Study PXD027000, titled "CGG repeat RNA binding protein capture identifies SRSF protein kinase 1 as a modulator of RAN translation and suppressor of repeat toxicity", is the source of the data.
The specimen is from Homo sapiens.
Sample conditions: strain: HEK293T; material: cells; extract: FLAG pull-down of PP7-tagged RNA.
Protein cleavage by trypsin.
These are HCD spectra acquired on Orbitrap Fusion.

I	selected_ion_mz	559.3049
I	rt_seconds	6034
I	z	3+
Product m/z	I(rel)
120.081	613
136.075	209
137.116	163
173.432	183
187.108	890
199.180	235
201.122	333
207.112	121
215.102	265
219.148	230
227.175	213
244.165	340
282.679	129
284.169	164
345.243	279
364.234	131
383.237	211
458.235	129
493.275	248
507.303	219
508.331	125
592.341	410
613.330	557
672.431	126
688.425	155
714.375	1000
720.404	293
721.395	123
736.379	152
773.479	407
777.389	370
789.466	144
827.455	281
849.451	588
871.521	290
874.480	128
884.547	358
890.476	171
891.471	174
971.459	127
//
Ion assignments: 714.38: y6 | 849.45: b7 | 613.33: y5 | 592.34: b5 | 720.40: b6 | 827.46: y7 | 493.28: b4 | 199.18: a2 | 227.18: b2 | 383.24: y3 | 284.17: y2 | 137.12: y1-H2O | 364.23: b3
ID: LLHEVQELTTEVEK(+8)
Probability: 0.99
Modifications: a heavy SILAC label on K14
Molecular formula: C67[13C]6H122N16[15N]2O26
Monoisotopic mass: 1674.8920 Da
Precursor error: +0.5 ppm
Explained intensity: 40%
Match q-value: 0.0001
Source protein: Dynactin subunit 2 (DCTN2, Q13561)
Neutral mass: 1674.893 Da